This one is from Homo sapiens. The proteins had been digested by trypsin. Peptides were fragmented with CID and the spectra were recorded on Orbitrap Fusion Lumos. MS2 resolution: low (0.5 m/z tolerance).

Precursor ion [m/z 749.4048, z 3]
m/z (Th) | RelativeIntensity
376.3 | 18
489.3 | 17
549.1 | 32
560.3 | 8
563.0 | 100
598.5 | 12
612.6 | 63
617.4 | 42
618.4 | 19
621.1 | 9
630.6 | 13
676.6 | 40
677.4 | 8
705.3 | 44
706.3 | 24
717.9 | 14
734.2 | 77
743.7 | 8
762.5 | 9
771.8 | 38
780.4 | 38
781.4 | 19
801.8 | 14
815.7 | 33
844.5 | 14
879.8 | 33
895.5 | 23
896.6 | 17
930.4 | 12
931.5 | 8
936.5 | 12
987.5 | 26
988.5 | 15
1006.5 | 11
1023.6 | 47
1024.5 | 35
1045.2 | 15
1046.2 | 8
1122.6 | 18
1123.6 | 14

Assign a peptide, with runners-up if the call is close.
- (tmt)-SYGPAPGAGHVQDYGALK(tmt) 99%

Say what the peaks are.
b10++: 563.0
b13++: 734.2
b11++: 612.6
y7+: 1023.6
b5+: 705.3
y4+: 617.4
b12++: 676.6
y5+: 780.4
y13++: 771.8
y7+ isotope: 1024.5
b14++: 815.7
b16++: 879.8
b9+: 987.5
b5+ isotope: 706.3
y6+: 895.5
y5+ isotope: 781.4
y4+ isotope: 618.4
y8+: 1122.6
y1+: 376.3
y2+: 489.3
b9+ isotope: 988.5
y8+ isotope: 1123.6
y9++: 630.6
b17++: 936.5
b8+: 930.4
y7-NH3+: 1006.5
y5-H2O+ or y13-H2O++: 762.5
b8+ isotope: 931.5
precursor-H2O+++: 743.7
y3+: 560.3

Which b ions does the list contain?
b5, b8, b9, b10, b11, b12, b13, b14, b16 and b17.